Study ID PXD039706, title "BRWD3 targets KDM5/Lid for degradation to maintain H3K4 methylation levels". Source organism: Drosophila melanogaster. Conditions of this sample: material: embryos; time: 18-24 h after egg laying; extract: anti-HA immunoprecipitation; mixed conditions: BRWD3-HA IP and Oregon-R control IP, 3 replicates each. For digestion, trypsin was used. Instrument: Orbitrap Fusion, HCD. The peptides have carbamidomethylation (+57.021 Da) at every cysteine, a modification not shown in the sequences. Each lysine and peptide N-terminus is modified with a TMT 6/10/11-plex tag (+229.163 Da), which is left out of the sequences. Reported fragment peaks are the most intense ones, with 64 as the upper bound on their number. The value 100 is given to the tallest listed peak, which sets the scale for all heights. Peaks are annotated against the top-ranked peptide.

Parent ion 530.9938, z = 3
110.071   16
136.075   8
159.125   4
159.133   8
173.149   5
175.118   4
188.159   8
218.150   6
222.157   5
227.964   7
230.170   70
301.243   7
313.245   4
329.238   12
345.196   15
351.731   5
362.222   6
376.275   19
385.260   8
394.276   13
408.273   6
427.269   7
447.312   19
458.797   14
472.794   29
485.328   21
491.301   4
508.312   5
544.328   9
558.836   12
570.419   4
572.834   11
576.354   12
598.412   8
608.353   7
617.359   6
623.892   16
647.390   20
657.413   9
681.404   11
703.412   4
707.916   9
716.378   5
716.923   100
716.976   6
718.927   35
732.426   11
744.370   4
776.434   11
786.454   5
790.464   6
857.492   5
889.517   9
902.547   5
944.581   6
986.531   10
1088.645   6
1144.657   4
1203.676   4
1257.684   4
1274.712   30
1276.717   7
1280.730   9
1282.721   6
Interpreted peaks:
  230.170 cleaved tag
  345.196 b1
  351.731 b2++
  376.275 y1
  408.273 b3++
  447.312 y2
  472.794 b4++
  508.312 b5++
  572.834 b6++
  576.354 y3
  608.353 b7++
  623.892 y7++
  647.390 y4
  776.434 y5
  889.517 y6
  944.581 b4
  1144.657 b6
Assignment: DKLEAEAK (0.99)
Mods: only the fixed ones
Precursor error: -0.1 ppm
Explained intensity: 35%
Backbone bonds with an ion: 7 of 7
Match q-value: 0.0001